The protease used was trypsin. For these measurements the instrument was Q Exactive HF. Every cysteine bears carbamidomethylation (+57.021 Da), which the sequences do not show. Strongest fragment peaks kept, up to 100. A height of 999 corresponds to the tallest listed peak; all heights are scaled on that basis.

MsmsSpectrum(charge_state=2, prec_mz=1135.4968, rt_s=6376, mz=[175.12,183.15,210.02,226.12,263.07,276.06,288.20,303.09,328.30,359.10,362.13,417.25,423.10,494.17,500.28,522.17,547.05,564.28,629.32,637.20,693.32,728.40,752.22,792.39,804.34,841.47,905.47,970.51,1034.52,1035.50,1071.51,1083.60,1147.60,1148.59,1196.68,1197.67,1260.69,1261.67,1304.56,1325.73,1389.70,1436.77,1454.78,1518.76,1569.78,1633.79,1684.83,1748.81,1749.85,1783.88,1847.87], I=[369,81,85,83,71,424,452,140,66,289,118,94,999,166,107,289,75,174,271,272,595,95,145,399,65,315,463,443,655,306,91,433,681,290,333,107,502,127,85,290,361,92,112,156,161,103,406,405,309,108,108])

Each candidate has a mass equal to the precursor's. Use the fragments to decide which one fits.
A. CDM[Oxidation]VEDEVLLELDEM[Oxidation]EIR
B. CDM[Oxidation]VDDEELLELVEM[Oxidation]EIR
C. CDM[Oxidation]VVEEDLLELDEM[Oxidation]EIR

B. How many b and y ions match? 10 for A, 20 for B and 10 for C.

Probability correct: 0.99
Assignments: 175.12 -> y_1 +R, 288.20 -> y_2 +I, 417.25 -> y_3 +E, 564.28 -> y_4 +M[Oxidation], 693.32 -> y_5 +E, 792.39 -> y_6 +V, 905.47 -> y_7 +L, 1034.52 -> y_8 +E, 1147.60 -> y_9 +L, 1260.69 -> y_10 +L, 1389.70 -> y_11 +E, 1518.76 -> y_12 +E, 1633.79 -> y_13 +D, 1748.81 -> y_14 +D, 1847.87 -> y_15 +V, 276.06 -> b_2 +CD, 423.10 -> b_3 +M[Oxidation], 522.17 -> b_4 +V, 637.20 -> b_5 +D, 752.22 -> b_6 +D, 629.32 -> y_5-CH4SO, 841.47 -> y_7-CH4SO, 1083.60 -> y_9-CH4SO, 1196.68 -> y_10-CH4SO, 1325.73 -> y_11-CH4SO, 1454.78 -> y_12-CH4SO, 1684.83 -> y_14-CH4SO, 359.10 -> b_3-CH4SO, 494.17 -> a_4, 263.07 -> int DM[Oxidation], 362.13 -> int DM[Oxidation]V